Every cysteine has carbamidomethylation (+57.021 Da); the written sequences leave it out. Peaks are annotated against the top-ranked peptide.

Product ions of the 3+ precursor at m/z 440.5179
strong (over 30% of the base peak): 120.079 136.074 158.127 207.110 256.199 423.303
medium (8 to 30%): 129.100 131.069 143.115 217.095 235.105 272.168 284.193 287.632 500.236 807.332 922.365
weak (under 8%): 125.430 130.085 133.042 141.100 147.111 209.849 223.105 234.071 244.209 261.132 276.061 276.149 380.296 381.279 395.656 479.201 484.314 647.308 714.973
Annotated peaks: 147.111 y1 +K; 276.149 y2 +E; 207.110 y3 2+ +H; 500.236 y4 +S; 647.308 y5 +F; 807.332 y6 +C; 922.365 y7 +D; 129.100 y1-H2O; 130.085 y1-NH3; 395.656 y6-NH3 2+; 223.105 a2; 217.095 SF-H2O internal; 235.105 SF internal; 276.061 DC internal; 120.079 immonium F; 133.042 immonium C(cam); 136.074 immonium Y
Match: YSFDCFSHEK
Match confidence: 0.99
Modifications: only the fixed ones
Calculated mass: 1318.5288 Da
Share of listed intensity explained: 55%
Backbone bonds with an ion: 7 of 9
Measured neutral mass: 1318.532 Da

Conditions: Taxon: Arabidopsis thaliana. Proteins were subjected to digestion with trypsin. These are HCD spectra acquired on Orbitrap Exploris 480.